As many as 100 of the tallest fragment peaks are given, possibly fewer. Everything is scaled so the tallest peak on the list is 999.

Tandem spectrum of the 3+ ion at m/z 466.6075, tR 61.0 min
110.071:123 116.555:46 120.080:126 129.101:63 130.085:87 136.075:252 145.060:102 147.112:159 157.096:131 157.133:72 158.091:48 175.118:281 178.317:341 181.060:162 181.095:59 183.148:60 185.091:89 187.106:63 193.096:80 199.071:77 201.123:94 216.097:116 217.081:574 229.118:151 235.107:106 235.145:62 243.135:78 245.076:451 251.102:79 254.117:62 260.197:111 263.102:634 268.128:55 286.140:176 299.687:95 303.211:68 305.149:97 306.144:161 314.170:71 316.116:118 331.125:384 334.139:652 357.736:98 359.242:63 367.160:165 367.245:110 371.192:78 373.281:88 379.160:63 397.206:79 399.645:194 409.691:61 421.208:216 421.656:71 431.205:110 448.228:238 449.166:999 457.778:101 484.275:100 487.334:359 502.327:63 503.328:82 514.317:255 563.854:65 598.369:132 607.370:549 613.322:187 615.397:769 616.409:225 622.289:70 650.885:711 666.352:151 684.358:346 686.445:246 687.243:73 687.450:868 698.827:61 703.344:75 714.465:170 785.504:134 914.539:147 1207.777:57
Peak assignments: 147.112 -> y1; 303.211 -> y2; 487.334 -> y4; 615.397 -> y5; 714.465 -> y6; 357.736 -> y6++; 785.504 -> y7; 914.539 -> y8; 457.778 -> y8++; 514.317 -> y9++; 563.854 -> y10++; 607.370 -> y11++; 650.885 -> y12++; 185.091 -> b2; 371.192 -> b4; 484.275 -> b5; 613.322 -> b6; 684.358 -> b7; 129.101 -> y1-H2O; 130.085 -> y1-NH3; 598.369 -> y5-NH3; 299.687 -> y5-NH3++; 254.117 -> b3-H2O; 666.352 -> b7-H2O; 157.096 -> a2; 314.170 -> LEA internal
Candidate: PSSVLEAVQALRK
Match confidence: very high
Next best: none found
Modifications: none
Chemical formula: C61H108N18O19
Error: -2.2 ppm
Cleavages seen: 11 of 12
Precursor neutral mass: 1396.801 Da
Order taken from the database: A10-L11

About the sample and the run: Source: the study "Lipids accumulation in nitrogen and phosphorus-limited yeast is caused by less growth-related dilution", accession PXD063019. The study's record names Yarrowia lipolytica and Rhodotorula toruloides. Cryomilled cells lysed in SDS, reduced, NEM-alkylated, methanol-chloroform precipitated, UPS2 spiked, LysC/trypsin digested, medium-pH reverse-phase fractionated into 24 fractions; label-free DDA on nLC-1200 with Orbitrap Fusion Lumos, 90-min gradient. Recorded for this sample: strain: IFO0880; material: cells; method: label-free data-dependent acquisition, Orbitrap Fusion Lumos. Digestion was done with trypsin. Note that fragmentation was by HCD.